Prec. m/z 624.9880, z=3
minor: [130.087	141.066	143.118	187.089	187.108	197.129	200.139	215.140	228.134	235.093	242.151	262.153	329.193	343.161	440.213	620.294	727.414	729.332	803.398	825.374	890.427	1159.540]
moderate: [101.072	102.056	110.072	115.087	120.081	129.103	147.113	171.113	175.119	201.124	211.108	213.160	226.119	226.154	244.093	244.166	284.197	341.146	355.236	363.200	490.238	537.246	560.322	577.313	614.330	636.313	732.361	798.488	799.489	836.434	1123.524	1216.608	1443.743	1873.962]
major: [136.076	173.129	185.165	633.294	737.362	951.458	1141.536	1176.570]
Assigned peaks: y1 (175.12); y3 (363.20); y4 (537.25); y5 (636.31); y6 (737.36); y7 (836.43); y8 (951.46); y10 (1176.57); b2 (213.16); b3 (284.20); b4 (355.24); y10-NH3 (1159.54); a2 (185.17); AAV internal (242.15); ENP internal (341.15); VEN internal (343.16); VENP internal (440.21); Imm-Q (101.07); Imm-E (102.06)
Peptide matches:
1) VIAAVENPQDVTVC(+71.04)STR, 90%
Mods: propionamide on C14; Theoretical neutral mass: 1871.9411 Da; Mass error: +0.6 ppm; Share of listed intensity explained: 38%; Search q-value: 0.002; Observed mass: 1871.942 Da

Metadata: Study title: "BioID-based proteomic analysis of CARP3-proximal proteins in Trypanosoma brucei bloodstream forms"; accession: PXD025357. The sample originates from Trypanosoma brucei. For digestion, trypsin was used. These spectra were measured on Q Exactive. Peaks come from MaxQuant's processed lists, in which most multiply charged fragments are given as 1+.